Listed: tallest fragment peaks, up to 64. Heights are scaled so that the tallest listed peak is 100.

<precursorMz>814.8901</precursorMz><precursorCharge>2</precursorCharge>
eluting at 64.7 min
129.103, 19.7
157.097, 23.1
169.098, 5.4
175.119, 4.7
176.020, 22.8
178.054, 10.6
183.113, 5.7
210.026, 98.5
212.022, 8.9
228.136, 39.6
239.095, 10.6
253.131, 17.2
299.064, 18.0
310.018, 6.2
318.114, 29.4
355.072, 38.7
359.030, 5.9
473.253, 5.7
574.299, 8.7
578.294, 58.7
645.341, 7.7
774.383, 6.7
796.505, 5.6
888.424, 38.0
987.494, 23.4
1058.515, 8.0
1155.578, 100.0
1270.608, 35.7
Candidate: GVAMDPAVNEATSGPGR (high)
Mods: none; Calculated monoisotopic mass: 1627.7624 Da; Cleavages seen: 12 of 16; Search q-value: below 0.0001; Residues the ladder does not order: G1-V2, S13-G16
Peak assignments: 175.119 = y1 | 473.253 = y5 | 574.299 = y6 | 645.341 = y7 | 774.383 = y8 | 888.424 = y9 | 987.494 = y10 | 1058.515 = y11 | 1155.578 = y12 | 578.294 = y12++ | 1270.608 = y13 | 157.097 = b2 | 228.136 = b3 | 129.103 = a2 | 169.098 = internal PA | 318.114 = internal AMD

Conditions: Enzyme used for proteolysis: trypsin. Source instrument: Q Exactive.